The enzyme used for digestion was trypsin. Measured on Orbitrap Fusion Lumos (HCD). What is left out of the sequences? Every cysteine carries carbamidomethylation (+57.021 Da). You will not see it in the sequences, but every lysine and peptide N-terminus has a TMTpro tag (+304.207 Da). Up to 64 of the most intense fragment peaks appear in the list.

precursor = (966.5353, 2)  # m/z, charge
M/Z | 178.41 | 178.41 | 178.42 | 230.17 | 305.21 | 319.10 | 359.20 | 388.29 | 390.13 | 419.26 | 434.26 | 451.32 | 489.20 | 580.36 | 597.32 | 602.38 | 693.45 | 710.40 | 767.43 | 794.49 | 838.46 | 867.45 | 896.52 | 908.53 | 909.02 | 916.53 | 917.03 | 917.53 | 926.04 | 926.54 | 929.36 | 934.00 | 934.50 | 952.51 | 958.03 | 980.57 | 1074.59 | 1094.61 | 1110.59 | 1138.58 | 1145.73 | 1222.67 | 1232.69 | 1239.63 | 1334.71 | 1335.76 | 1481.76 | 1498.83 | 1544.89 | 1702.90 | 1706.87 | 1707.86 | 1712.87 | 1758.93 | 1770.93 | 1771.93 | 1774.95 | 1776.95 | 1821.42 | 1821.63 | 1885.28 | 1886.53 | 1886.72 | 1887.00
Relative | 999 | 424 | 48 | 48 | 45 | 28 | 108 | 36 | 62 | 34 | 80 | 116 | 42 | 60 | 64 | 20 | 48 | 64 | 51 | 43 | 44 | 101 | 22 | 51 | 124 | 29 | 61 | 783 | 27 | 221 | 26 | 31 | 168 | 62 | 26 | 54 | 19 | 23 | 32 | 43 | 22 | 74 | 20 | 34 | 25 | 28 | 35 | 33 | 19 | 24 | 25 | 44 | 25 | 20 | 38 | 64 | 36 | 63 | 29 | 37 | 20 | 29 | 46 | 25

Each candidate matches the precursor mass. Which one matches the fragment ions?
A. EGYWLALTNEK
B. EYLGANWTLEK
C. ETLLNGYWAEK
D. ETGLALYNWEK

Pick B, EYLGANWTLEK. Matched b and y ions stand at 6 for A, 18 for B, 5 for C and 5 for D.

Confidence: 90%
Fragment assignments: 305.21 is tag ion | 434.26 is b1 | 451.32 is y1 | 580.36 is y2 | 597.32 is b2 | 693.45 is y3 | 710.40 is b3 | 767.43 is b4 | 794.49 is y4 | 838.46 is b5 | 934.50 is b6-H2O | 952.51 is b6 | 958.03 is parent-NH3++ | 980.57 is y5 | 1094.61 is y6 | 1110.59 is a7 | 1138.58 is b7 | 1222.67 is y8 | 1239.63 is b8 | 1334.71 is b9-H2O | 1335.76 is y9 | 1481.76 is b10 | 1498.83 is y10